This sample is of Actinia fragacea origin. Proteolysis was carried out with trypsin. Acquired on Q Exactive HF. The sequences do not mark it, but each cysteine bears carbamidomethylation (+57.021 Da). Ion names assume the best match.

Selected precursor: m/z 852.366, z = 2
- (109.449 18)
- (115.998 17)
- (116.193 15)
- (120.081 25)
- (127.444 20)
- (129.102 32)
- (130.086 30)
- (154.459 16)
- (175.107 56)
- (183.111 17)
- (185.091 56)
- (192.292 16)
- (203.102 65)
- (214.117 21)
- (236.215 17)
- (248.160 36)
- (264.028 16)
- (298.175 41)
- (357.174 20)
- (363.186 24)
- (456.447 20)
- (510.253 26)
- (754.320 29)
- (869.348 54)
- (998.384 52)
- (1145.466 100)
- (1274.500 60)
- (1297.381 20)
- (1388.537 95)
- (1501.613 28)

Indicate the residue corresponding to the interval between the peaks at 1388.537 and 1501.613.
The step is 113.076; leucine or isoleucine (L/I) has residue mass 113.084 and matches it.

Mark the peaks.
mz,ion
248.16,y2
363.19,y3
510.25,y4
754.32,y6
869.35,y7
998.38,y8
1145.47,y9
1274.50,y10
1388.54,y11
1501.61,y12
203.10,b2
129.10,y1-H2O
130.09,y1-NH3
185.09,b2-H2O
298.18,b3-H2O
175.11,a2
357.17,internal-INE
120.08,imm F

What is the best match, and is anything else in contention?
TTINEFEDDEFDTK
Certainty: 0.99

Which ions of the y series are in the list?
y2, y3, y4, y6, y7, y8, y9, y10, y11 and y12.